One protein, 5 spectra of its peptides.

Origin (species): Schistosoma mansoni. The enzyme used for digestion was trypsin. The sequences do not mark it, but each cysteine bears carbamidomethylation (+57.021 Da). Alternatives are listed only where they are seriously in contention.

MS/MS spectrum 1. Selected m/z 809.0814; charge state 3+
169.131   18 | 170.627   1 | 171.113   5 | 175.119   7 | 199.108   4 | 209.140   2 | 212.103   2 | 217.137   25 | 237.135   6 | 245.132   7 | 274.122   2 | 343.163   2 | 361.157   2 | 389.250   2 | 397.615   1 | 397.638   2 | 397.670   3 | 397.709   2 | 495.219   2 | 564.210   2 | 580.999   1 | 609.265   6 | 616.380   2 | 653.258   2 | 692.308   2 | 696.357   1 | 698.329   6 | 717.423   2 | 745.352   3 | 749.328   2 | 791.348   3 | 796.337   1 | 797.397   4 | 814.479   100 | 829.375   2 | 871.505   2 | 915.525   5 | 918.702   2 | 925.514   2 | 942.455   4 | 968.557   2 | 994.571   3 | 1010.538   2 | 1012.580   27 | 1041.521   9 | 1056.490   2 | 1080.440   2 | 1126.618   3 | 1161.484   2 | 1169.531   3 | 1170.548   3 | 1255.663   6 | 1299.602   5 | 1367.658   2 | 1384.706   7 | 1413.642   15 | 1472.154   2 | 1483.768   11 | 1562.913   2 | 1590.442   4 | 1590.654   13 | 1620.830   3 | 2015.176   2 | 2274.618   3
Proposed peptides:
* IMTSCLVHVEENPTPTNITLR (prob. 99%)
Annotated peaks:
y(7) 814.48
y(9) 1012.58
a(2) 217.14
b(12) 1413.64
y(13) 1483.77
b(9) 1041.52
y(12) 1384.71
b(2) 245.13
y(1) 175.12
b(12)-H2O++ 698.33
y(11) 1255.66
int VH 237.14
y(8) 915.53
int PT-CO 171.11
b(11) 1299.60
int PT 199.11
b(8) 942.46
b(10) 1170.55
y(10) 1126.62
y(9)-H2O 994.57
y(14) 1620.83
y(6) 717.42
int NP 212.10
int HVEE 495.22
y(12)-NH3 1367.66
int CL 274.12
y(5) 616.38
int VH-CO 209.14
y(3) 389.25

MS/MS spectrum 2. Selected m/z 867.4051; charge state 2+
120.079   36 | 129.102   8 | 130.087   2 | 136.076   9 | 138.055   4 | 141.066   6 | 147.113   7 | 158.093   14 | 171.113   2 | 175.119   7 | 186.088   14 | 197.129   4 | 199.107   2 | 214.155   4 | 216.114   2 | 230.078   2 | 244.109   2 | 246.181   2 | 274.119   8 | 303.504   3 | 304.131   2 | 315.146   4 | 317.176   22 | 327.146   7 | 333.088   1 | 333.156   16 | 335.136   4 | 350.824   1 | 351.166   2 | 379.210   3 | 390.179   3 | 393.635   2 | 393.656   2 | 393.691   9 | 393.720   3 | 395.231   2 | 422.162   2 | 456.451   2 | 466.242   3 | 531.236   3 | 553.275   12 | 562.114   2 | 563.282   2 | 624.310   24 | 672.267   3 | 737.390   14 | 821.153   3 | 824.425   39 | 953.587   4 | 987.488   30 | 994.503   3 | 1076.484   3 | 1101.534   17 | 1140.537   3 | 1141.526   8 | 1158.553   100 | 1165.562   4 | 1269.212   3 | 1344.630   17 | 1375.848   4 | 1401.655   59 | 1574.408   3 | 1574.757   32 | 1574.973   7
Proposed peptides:
* NAFGWGNYSIASSGFR (prob. 99%)
Annotated peaks:
y(11) 1158.55
y(13) 1401.66
y(8) 824.43
imm. F 120.08
y(9) 987.49
y(6) 624.31
y(12) 1344.63
y(10) 1101.53
b(3) 333.16
a(2) 158.09
y(7) 737.39
b(2) 186.09
y(5) 553.28
imm. Y 136.08
y(11)-NH3 1141.53
y(1) 175.12
int GNY 335.14
b(3)-H2O 315.15
b(4) 390.18
y(11)-H2O 1140.54
y(4) 466.24
y(3) 379.21
int GW 244.11
int GW-CO 216.11

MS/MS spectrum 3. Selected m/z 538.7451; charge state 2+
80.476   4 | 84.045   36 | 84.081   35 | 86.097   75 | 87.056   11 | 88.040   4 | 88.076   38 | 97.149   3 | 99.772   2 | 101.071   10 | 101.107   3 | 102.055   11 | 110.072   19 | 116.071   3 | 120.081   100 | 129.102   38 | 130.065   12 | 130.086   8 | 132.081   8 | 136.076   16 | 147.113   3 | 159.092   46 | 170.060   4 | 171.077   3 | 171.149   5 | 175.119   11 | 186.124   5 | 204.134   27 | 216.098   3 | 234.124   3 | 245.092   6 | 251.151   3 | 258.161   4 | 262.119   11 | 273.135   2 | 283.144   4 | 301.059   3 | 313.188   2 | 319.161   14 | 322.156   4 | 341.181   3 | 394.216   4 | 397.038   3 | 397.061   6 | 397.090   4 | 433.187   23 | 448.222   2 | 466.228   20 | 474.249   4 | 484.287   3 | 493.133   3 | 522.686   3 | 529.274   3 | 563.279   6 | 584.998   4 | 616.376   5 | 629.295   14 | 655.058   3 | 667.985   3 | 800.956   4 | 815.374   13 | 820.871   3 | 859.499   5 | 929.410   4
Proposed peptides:
* FNWYFDGK (prob. 99%)
Annotated peaks:
imm. F 120.08
imm. W 159.09
y(1)-H2O 129.10
imm. K-NH3 84.08
y(2) 204.13
y(4) 466.23
imm. Y 136.08
y(3) 319.16
y(5) 629.30
y(6) 815.37
b(2) 262.12
imm. N 87.06
y(1)-NH3 130.09
b(2)-NH3 245.09
y(2)-H2O 186.12
y(7) 929.41
imm. D 88.04
y(1) 147.11
a(2) 234.12
imm. K 101.11
y(4)-H2O 448.22

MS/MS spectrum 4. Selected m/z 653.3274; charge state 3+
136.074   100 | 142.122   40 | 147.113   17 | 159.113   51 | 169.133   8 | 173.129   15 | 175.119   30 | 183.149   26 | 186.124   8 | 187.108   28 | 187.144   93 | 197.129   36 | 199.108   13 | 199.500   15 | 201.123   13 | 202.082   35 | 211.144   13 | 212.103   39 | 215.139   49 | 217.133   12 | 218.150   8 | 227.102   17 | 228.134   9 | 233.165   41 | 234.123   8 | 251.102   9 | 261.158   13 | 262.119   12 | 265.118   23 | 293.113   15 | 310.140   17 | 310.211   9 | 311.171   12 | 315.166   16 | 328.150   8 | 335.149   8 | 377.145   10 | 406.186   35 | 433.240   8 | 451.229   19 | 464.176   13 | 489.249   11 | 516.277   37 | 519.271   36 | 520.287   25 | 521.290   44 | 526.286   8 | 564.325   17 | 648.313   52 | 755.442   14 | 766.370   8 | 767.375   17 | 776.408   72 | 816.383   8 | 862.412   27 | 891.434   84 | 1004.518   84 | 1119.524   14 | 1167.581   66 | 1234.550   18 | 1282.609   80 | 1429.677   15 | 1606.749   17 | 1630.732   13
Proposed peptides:
* ITLSNFDYLDKEIACR (prob. 99%)
Annotated peaks:
imm. Y 136.07
a(2) 187.14
y(8) 1004.52
y(7) 891.43
y(10) 1282.61
y(6) 776.41
y(9) 1167.58
y(5) 648.31
b(2) 215.14
b(2)-H2O 197.13
y(4) 519.27
int SN 202.08
y(3) 406.19
y(1) 175.12
int LSN 315.17
int LS-CO 173.13
y(11) 1429.68
int SNFD 464.18
int LS 201.12
int NF 262.12
int NFD 377.15
b(3)-H2O 310.21
y(2) 335.15
int NF-CO 234.12

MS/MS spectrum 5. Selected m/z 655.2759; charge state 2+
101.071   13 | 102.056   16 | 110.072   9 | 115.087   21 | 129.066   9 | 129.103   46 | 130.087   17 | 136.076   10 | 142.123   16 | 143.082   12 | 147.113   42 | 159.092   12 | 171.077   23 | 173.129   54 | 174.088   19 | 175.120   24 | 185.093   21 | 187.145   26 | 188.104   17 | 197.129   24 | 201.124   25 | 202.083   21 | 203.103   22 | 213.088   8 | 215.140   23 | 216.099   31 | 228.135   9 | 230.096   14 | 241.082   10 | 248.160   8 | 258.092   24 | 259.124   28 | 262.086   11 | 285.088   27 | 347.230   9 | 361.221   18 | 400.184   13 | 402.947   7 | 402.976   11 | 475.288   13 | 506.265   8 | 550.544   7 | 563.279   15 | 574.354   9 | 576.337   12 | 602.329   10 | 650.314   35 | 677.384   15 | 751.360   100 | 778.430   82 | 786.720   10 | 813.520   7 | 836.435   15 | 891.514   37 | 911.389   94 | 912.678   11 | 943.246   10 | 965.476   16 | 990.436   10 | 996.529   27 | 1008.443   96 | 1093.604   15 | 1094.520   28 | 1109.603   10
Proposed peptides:
* WDPCTSSDVSR (prob. 99%)
Annotated peaks:
y(7) 751.36
y(9) 1008.44
y(8) 911.39
y(6) 650.31
y(1) 175.12
y(3) 361.22
y(5) 563.28
imm. W 159.09
y(9)-H2O 990.44

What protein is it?
Serine/threonine kinase (A0A3Q0KQ72).